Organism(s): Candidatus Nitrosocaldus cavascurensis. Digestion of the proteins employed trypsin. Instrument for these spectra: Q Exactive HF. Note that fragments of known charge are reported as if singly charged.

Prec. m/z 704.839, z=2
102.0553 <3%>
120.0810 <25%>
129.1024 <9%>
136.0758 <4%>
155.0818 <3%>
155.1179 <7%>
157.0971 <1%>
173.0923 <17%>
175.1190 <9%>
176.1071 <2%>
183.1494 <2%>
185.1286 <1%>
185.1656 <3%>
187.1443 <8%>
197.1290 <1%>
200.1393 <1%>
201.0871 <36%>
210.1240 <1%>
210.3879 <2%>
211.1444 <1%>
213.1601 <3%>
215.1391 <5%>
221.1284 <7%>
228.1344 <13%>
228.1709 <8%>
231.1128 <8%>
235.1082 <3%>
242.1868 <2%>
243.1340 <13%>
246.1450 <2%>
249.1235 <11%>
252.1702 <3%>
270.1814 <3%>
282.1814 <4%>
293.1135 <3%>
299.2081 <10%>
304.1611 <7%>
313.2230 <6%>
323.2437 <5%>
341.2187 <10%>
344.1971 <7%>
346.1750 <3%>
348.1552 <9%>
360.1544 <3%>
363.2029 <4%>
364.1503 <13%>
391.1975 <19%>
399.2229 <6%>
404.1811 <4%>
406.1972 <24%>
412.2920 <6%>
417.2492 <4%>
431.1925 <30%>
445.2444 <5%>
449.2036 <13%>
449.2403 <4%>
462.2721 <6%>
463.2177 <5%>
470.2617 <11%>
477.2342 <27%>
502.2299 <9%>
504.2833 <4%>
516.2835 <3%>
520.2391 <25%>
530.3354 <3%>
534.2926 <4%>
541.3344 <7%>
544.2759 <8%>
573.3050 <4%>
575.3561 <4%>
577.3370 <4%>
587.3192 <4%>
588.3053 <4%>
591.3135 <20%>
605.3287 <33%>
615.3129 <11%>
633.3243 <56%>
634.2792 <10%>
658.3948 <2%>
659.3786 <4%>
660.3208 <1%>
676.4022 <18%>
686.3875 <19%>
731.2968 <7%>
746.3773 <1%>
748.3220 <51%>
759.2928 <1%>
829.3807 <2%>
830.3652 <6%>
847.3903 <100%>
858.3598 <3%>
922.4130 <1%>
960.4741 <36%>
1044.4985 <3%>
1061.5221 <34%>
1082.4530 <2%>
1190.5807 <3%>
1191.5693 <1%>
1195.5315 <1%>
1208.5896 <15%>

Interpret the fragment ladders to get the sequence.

Given a precursor m/z of 704.839 and a charge of 2+, the neutral mass equals 1407.663 Da.

y series from the C-terminal end, starting value H2O + H+ (19.018):
y1 175.1190: +156.1012 = R
y2 304.1611: +129.0421 = E
y4 520.2391: +216.0780 = possibly C + L/I, or D + T, or E + S
y5 634.2792: +114.0401 = N
y6 748.3220: +114.0428 = N
y7 847.3903: +99.0683 = V
y8 960.4741: +113.0838 = L/I
y9 1061.5221: +101.0480 = T
y10 1208.5896: +147.0675 = F
MH+ - last y ion: 200.08 = possibly A + E, or C + P

Series: b; read from: N-terminus; start: a proton (1.007):
b2 201.0871: +200.0798 = possibly A + E, or C + P
b3 348.1552: +147.0681 = F
b4 449.2036: +101.0484 = T

These steps get as far as [gap 200.0798]FTLVNN[gap 216.0780]ER, leaving the gaps open. Read L as L or I.

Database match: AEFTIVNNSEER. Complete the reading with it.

The gap of 200.0798 is AE, calculated 200.080.
The gap of 216.0780 is SE, calculated 216.075.
The whole peptide comes to 1407.663 Da, against 1407.663 measured.

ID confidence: near certain, 99%
Ions assigned: 175.12: y1 | 304.16: y2 | 520.24: y4 | 634.28: y5 | 748.32: y6 | 847.39: y7 | 960.47: y8 | 1061.52: y9 | 1208.59: y10 | 201.09: b2 | 348.16: b3 | 449.20: b4 | 502.23: y4-H2O | 731.30: y6-NH3 | 829.38: y7-H2O | 830.37: y7-NH3 | 1044.50: y9-NH3 | 1190.58: y10-H2O | 1191.57: y10-NH3 | 660.32: y11-H2O++ | 431.19: b4-H2O | 544.28: b5-H2O | 173.09: a2 | 185.17: int IV-CO | 187.14: int TI-CO | 197.13: int TI-H2O | 213.16: int IV | 215.14: int TI | 221.13: int FT-CO | 231.11: int FT-H2O | 249.12: int FT | 102.06: immonium E | 120.08: immonium F